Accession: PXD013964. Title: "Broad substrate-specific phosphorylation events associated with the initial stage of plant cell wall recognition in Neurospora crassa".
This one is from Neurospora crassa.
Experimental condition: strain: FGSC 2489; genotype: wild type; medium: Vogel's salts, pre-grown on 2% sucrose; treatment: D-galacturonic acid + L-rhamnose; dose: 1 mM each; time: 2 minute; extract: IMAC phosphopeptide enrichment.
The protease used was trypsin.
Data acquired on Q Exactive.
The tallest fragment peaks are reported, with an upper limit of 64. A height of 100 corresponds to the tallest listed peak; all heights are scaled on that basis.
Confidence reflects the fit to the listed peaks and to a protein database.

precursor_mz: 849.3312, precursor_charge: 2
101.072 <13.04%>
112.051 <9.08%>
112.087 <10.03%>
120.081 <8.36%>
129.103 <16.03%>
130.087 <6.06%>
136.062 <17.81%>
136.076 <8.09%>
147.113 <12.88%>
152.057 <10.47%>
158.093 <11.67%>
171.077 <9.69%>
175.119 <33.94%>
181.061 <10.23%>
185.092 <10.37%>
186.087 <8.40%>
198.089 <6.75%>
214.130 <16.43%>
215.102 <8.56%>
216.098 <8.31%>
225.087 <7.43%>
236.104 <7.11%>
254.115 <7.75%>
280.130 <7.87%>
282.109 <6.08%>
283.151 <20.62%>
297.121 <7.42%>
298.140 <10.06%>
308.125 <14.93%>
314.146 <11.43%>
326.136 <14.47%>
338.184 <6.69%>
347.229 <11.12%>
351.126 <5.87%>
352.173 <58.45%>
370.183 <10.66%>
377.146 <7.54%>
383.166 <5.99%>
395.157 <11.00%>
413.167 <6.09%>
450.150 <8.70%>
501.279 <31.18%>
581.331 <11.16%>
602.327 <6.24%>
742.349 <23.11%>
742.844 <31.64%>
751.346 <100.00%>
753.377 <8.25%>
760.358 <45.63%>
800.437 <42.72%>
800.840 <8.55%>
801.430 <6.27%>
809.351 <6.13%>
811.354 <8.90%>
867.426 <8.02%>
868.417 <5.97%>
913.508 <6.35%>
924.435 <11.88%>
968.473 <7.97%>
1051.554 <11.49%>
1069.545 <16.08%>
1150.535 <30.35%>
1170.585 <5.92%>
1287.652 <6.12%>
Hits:
1) RGS(ph)S(ph)PELGGNNMYR - 0.99
PTMs: phosphorylation on S3 and phosphorylation on S4; Elemental formula: C62H102N22O28P2S; Monoisotopic mass: 1696.6430 Da; Error: +2.9 ppm; Matched intensity: 18%; Bond coverage: 6 of 13; Source protein: histidine kinase (NCU01823, Q7RWB9); Protein positions: 720-733; Observed mass: 1696.648 Da; Residues whose order the peaks leave open: R1-G2, P5-E6, G8-M12
Peaks accounted for: {"175.119": "y1", "1150.535": "y10", "283.151": "b3-H3PO4", "214.130": "b2", "924.435": "y8", "158.093": "y1-NH3", "112.087": "imm(R-NH3)", "811.354": "y7", "450.150": "b4-H3PO4", "136.076": "imm(Y)", "338.184": "y2"}